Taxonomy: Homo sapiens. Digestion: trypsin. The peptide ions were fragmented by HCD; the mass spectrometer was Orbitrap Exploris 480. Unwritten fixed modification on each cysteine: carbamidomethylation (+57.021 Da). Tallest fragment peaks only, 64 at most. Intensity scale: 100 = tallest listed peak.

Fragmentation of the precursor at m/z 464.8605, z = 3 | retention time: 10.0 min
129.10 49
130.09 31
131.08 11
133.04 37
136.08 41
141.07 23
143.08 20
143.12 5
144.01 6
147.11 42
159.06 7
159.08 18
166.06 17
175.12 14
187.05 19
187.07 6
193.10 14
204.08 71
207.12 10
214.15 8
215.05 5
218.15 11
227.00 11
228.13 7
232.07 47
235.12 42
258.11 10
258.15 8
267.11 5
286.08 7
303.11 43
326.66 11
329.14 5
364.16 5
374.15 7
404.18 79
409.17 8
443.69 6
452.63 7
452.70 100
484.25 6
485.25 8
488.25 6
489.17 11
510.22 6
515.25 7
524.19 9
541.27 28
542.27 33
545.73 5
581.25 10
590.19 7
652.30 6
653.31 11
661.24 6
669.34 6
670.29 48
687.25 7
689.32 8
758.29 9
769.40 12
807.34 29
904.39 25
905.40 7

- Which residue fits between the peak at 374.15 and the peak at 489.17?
  Peak-to-peak difference 115.02; matches aspartate (D), residue mass 115.03.

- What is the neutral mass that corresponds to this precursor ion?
  1391.560 Da, where the mass equals 3 times (m/z − 1.00728).

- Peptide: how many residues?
  Residues: 12.

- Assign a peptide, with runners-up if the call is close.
  CAAADPHECYAK, near certain, 99%

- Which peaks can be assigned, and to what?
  {"y(1)-H2O": 129.10, "y(1)-NH3": 130.09, "a(1)": 133.04, "imm. Y": 136.08, "int AA": 143.08, "y(1)": 147.11, "int AD-CO": 159.08, "int AD": 187.07, "a(2)": 204.08, "int PH-CO": 207.12, "y(2)": 218.15, "b(2)": 232.07, "int PH": 235.12, "int AAD": 258.11, "int HE": 267.11, "b(3)": 303.11, "int PHE": 364.16, "b(4)": 374.15, "y(6)++": 404.18, "y(7)-H2O++": 443.69, "y(7)++": 452.70, "b(5)": 489.17, "y(8)++": 510.22, "int PHEC": 524.19, "y(9)++": 545.73, "y(10)++": 581.25, "y(5)": 670.29, "int PHECYA": 758.29, "y(6)": 807.34, "y(7)": 904.39}

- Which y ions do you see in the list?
  y1, y2, y5, y6, y7, y8, y9 and y10.